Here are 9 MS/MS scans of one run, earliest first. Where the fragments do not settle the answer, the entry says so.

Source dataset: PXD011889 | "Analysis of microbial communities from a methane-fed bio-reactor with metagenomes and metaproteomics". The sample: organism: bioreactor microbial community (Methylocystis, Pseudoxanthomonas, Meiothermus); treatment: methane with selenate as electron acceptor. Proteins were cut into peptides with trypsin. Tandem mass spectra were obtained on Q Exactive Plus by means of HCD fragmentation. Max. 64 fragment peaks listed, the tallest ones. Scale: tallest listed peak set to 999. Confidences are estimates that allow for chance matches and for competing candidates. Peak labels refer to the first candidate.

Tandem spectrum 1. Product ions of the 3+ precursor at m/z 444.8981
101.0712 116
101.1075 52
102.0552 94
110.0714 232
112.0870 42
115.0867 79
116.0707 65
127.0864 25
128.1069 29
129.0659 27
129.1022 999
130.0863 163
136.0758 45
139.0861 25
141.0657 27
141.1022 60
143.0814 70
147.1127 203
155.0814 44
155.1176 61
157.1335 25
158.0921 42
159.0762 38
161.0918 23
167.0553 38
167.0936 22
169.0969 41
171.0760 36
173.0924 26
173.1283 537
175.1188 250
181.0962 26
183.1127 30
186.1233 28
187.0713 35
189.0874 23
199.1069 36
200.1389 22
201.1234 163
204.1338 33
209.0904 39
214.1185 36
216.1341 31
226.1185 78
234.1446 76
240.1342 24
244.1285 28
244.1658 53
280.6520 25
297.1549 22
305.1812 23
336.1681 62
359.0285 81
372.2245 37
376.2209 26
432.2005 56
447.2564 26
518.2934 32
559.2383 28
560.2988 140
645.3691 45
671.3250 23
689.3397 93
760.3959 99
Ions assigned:
ion	m/z
imm(Q)	101.0712
a1	101.1075
imm(E)	102.0552
y1-H2O	129.1022
y1-NH3	130.0863
y1	147.1127
b2-NH3	183.1127
b2	200.1389
y2-H2O	216.1341
y2	234.1446
b3-H2O	297.1549
y3	305.1812
y4	376.2209
y5	447.2564
y6	518.2934
b5	559.2383
What it could be:
#1 KADEDKQAAAASK [90%]
Mods: none | Molecular formula: C54H93N17O22 | Intensity explained: 38% | From protein: Uncharacterized protein (LMG27198_02870, A0A9W6LQ94) | Observed mass: 1331.672 Da

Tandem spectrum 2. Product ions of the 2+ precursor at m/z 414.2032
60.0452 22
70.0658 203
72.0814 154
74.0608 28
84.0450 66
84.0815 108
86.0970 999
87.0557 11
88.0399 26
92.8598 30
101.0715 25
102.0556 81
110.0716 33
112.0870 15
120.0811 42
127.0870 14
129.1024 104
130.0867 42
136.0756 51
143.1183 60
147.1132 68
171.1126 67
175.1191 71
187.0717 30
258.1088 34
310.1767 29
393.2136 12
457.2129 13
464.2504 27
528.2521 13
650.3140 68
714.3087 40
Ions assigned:
ion	m/z
imm(E-H2O)	84.0450
imm(K-NH3)	84.0815
imm(L/I)	86.0970
imm(E)	102.0556
y1-H2O	129.1024
y1-NH3	130.0867
imm(Y)	136.0756
a2	143.1183
y1	147.1132
b2	171.1126
internal GE	187.0717
internal GEA	258.1088
y2	310.1767
y3-CH4SO	393.2136
y3	457.2129
y4-CH4SO	464.2504
y4	528.2521
y6-CH4SO	650.3140
y6	714.3087
What it could be:
#1 LGEAM(ox)YK [95%]
Mods: oxidation on M5 | Molecular formula: C36H58N8O12S | Intensity explained: 74% | Observed mass: 826.392 Da

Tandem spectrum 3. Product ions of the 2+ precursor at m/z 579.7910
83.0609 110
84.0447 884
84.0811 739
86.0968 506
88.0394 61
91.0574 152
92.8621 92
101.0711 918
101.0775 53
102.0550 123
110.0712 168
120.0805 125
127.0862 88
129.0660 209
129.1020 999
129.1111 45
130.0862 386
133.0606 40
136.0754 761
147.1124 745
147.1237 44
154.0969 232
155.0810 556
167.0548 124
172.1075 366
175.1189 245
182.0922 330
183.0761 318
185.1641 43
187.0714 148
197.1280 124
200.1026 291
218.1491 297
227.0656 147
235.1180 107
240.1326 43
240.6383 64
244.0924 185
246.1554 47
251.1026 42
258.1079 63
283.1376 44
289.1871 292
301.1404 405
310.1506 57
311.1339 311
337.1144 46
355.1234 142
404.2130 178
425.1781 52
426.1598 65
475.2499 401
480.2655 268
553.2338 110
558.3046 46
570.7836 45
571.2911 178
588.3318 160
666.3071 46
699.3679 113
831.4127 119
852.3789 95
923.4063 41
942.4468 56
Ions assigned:
ion	m/z
imm(Q-NH3)	84.0447
imm(K-NH3)	84.0811
imm(L/I)	86.0968
imm(D)	88.0394
a1	101.0711
y1-H2O	129.1020
y1-NH3	130.0862
y1	147.1124
a2	172.1075
b2-H2O	182.0922
b2-NH3	183.0761
internal AD	187.0714
b2	200.1026
y2	218.1491
internal QD	244.0924
internal ADA	258.1079
y3	289.1871
b3-H2O	310.1506
b3-NH3	311.1339
y4	404.2130
b4-H2O	425.1781
b4-NH3	426.1598
y5	475.2499
b5-H2O	553.2338
precursor-H2O(2+)	570.7836
y6	588.3318
y7-NH3	699.3679
y8	831.4127
b8-H2O	852.3789
y9-NH3	942.4468
What it could be:
#1 QAQDQIADAAK [99%]
Mods: none | Molecular formula: C47H79N15O19 | Intensity explained: 65% | From protein: Small ribosomal subunit protein uS2 (rpsB, A0A9W6LSQ0) | Observed mass: 1157.567 Da

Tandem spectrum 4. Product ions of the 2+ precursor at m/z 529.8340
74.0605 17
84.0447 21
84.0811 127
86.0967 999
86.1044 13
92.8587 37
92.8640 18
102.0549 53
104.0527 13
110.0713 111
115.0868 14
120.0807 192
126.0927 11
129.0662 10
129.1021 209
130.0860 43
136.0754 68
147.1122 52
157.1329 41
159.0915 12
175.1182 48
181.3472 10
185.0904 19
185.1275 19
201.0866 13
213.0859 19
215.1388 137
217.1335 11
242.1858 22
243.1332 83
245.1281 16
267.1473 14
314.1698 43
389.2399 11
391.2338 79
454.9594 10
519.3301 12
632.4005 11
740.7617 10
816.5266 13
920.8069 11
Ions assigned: -
What it could be: unassigned
Observed mass: 1057.653 Da

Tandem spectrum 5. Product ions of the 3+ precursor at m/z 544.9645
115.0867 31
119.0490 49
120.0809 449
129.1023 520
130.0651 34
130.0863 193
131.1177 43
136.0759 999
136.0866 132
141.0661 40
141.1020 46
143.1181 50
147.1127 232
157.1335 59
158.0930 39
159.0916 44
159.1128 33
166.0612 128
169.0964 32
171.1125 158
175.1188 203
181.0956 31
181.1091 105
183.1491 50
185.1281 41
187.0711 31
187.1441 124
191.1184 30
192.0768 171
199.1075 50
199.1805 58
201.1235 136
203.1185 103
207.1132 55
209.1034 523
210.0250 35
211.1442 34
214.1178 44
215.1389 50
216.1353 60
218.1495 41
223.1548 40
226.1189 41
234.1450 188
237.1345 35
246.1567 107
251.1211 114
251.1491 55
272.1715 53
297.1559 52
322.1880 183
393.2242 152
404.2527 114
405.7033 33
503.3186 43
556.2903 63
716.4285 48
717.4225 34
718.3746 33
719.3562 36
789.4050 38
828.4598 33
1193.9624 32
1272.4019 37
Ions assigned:
ion	m/z
y1-H2O	129.1023
y1-NH3	130.0863
imm(Y)	136.0759
internal GL-CO	143.1181
y1	147.1127
internal IA-CO	157.1335
internal GL	171.1125
internal PT-H2O	181.0956
a2	181.1091
internal IA	185.1281
internal PT	199.1075
internal LS	201.1235
b2	209.1034
internal GGV	214.1178
y2-H2O	216.1353
internal HI-CO	223.1548
y2	234.1450
internal HI	251.1491
b3	322.1880
b4	393.2242
y4	404.2527
y5	503.3186
b5	556.2903
y8	716.4285
b6	719.3562
What it could be:
#1 AHIAYYPTGGVVGLSK [98%]
Mods: none | Molecular formula: C76H117N19O21 | Intensity explained: 60% | From protein: GTP cyclohydrolase 1 (folE_2, A0A9W6LRY3) | Observed mass: 1631.872 Da

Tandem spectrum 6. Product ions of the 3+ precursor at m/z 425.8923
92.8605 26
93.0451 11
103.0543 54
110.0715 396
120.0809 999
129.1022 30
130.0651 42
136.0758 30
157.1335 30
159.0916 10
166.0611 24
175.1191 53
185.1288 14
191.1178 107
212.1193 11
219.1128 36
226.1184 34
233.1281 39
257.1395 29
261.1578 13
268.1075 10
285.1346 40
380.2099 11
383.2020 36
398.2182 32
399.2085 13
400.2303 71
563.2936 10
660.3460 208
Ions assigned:
ion	m/z
imm(H)	110.0715
imm(F)	120.0809
imm(Y)	136.0758
internal AL-CO	157.1335
y1	175.1191
internal AL	185.1288
a2	191.1178
b2	219.1128
internal PQ	226.1184
internal FH-CO	257.1395
internal LF	261.1578
internal FH	285.1346
y3-NH3	383.2020
internal LFH	398.2182
y6(2+)	399.2085
y3	400.2303
y4	563.2936
y5	660.3460
What it could be:
#1 FALFHPYPQR [90%]
Mods: none | Molecular formula: C63H86N16O13 | Intensity explained: 89% | From protein: TonB-dependent receptor (EHO51_12960, A0A3G8M738) | Observed mass: 1274.655 Da

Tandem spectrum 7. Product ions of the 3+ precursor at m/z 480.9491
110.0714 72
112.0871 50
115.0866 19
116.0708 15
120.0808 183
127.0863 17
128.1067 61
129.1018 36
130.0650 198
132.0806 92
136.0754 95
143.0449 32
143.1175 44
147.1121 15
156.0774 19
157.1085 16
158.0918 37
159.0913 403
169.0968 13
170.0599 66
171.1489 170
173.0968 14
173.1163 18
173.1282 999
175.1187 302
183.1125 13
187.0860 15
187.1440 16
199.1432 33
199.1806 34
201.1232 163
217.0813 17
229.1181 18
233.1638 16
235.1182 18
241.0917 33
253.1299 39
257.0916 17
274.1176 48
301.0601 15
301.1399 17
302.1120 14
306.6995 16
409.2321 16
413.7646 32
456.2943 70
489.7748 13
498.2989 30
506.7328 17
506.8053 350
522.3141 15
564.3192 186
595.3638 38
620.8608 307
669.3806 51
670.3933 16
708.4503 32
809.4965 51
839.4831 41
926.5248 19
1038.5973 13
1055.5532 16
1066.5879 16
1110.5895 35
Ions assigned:
ion	m/z
imm(R-NH3)	112.0871
y1-H2O	157.1085
y1-NH3	158.0918
imm(W)	159.0913
internal PA	169.0968
a2	173.1282
y1	175.1187
b2-H2O	183.1125
b2	201.1232
internal ID	229.1181
internal DW-CO	274.1176
internal DW	302.1120
y5(2+)	306.6995
y7(2+)	413.7646
y4	456.2943
y8(2+)	506.8053
y9(2+)	564.3192
y5-NH3	595.3638
y10(2+)	620.8608
y6-NH3	708.4503
y7-NH3	809.4965
What it could be:
#1 SLIDWTIRPAIR [98%]
Mods: none | Molecular formula: C66H109N19O17 | Intensity explained: 65% | Observed mass: 1439.825 Da

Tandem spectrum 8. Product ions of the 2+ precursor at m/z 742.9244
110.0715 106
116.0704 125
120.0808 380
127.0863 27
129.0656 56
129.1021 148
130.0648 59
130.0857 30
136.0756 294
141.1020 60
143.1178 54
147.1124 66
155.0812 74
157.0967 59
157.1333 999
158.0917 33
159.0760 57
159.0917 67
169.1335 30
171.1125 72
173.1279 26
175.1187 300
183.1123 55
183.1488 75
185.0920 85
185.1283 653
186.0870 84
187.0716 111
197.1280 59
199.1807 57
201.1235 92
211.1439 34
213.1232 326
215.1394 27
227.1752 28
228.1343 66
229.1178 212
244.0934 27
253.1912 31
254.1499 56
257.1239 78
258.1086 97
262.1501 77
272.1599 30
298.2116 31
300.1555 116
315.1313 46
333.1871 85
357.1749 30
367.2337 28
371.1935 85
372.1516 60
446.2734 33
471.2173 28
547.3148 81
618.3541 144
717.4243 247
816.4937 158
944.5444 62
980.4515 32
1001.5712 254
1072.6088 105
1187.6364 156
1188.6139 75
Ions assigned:
ion	m/z
internal AG	129.0656
internal VA-CO	143.1178
a2	157.1333
y1-NH3	158.0917
internal AS	159.0760
internal VA	171.1125
internal SL-CO	173.1279
y1	175.1187
internal SL-H2O	183.1123
b2	185.1283
internal GQ	186.0870
internal DA	187.0716
internal II-CO	199.1807
internal SL	201.1235
internal II	227.1752
internal ID	229.1178
internal DAG	244.0934
internal ASL-H2O	254.1499
internal AGQ	257.1239
y2	262.1501
internal ASL	272.1599
b3	298.2116
internal IDA	300.1555
y3	333.1871
internal IDAG	357.1749
internal DAGQ	372.1516
y4	446.2734
y8	816.4937
y9	944.5444
y10	1001.5712
y11	1072.6088
y12	1187.6364
What it could be:
#1 AIIDAGQIVASLASR [95%]
Mods: none | Molecular formula: C64H113N19O21 | Intensity explained: 58% | From protein: DNA-directed RNA polymerase subunit beta' (rpoC, A0A9W6LR85) | Observed mass: 1483.834 Da

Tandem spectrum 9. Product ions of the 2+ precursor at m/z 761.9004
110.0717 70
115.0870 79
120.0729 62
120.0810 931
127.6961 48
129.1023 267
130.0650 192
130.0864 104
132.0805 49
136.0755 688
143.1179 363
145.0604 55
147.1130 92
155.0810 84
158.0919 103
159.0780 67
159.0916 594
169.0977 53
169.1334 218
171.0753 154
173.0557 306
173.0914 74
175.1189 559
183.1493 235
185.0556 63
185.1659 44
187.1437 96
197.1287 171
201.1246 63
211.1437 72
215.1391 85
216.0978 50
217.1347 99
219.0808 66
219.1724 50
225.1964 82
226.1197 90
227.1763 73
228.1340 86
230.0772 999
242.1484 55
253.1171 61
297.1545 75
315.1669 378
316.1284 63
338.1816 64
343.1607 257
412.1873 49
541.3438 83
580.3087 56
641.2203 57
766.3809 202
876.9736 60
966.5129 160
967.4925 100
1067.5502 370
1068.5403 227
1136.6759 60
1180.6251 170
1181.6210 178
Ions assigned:
ion	m/z
imm(Y)	136.0755
a2	145.0604
y1-NH3	158.0919
imm(W)	159.0916
b2	173.0557
y1	175.1189
internal LT-CO	187.1437
internal LT-H2O	197.1287
internal SI	201.1246
internal LT	215.1391
internal IL	227.1763
internal GGI	228.1340
b3	230.0772
a4	315.1669
internal WE	316.1284
y2	338.1816
b4	343.1607
y4	580.3087
y5	766.3809
y8	1067.5502
y9	1180.6251
y9 13C	1181.6210
What it could be:
#1 DGGILTSIWELYR [98%]
Mods: none | Molecular formula: C70H107N17O21 | Intensity explained: 54% | Observed mass: 1521.786 Da